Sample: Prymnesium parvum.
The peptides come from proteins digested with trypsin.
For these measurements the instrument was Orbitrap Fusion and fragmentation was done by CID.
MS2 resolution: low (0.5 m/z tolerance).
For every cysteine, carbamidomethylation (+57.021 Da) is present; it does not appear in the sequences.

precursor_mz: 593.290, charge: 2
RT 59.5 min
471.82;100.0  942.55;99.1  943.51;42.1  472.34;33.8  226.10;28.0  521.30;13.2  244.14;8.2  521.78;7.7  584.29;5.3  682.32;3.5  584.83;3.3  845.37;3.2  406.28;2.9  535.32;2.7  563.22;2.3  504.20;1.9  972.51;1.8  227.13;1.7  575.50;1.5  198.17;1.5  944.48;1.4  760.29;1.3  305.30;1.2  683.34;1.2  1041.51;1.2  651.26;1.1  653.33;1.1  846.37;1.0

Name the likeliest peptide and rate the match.
GSVPYFETSAK
Estimated confidence: 99%

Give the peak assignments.
| m/z | ion |
|---|---|
| 471.82 | y8^2 |
| 942.55 | y8 |
| 943.51 | y8 M+1 |
| 226.10 | b3-H2O |
| 521.30 | y9^2 |
| 244.14 | b3 |
| 584.29 | precursor-H2O^2 |
| 682.32 | y6 |
| 845.37 | y7 |
| 406.28 | y4 |
| 535.32 | y5 |
| 683.34 | y6 M+1 |
| 846.37 | y7 M+1 |

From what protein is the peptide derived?
Uncharacterized protein (AB1Y20_016688, A0AB34IBH6), residues 147 to 157.